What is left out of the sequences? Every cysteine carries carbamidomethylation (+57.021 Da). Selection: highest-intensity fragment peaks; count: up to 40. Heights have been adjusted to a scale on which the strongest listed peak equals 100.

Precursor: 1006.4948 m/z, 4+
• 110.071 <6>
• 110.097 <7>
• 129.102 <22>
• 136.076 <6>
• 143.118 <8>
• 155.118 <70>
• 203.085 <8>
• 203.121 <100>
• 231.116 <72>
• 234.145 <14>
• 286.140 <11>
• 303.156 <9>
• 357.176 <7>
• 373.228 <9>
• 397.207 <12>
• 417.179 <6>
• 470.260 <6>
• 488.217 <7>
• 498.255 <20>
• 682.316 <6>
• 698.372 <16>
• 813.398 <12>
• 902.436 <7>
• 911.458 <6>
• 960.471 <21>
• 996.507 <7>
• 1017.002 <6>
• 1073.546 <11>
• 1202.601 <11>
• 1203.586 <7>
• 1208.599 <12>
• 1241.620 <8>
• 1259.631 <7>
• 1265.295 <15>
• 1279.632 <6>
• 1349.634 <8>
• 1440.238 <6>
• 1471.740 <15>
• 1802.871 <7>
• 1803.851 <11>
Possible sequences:
- VMAVDALASSHPLSSPADEIKTPDQIM(ox)ELFDSITYSK: 0.90
Modifications: oxidation on M27
Error: -1.0 ppm
Matched intensity: 64%
Cleavages seen: 12 of 36
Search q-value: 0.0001
Source protein: Aminopeptidase N (Anpep, P97449)
Position in protein: 442-478
Taxon: Mus musculus
Peak identities: 234.145 is y2; 397.207 is y3; 498.255 is y4; 698.372 is y6; 813.398 is y7; 960.471 is y8; 1073.546 is y9; 1202.601 is y10; 1349.634 is y11; 1802.871 is y15; 231.116 is b2; 996.507 is b20^2; 129.102 is y1-18; 1208.599 is b24-17^2; 203.121 is a2; 203.085 is internal MA; 286.140 is internal AVD; 357.176 is internal DQI; 417.179 is internal MAVD; 110.071 is imm. H; 136.076 is imm. Y

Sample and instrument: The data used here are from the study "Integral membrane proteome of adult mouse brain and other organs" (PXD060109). Derived from Mus musculus. The sample: genotype: wild type; material: kidney; extract: integral membrane fraction (carbonate-extracted); time: adult. Proteins were digested with trypsin.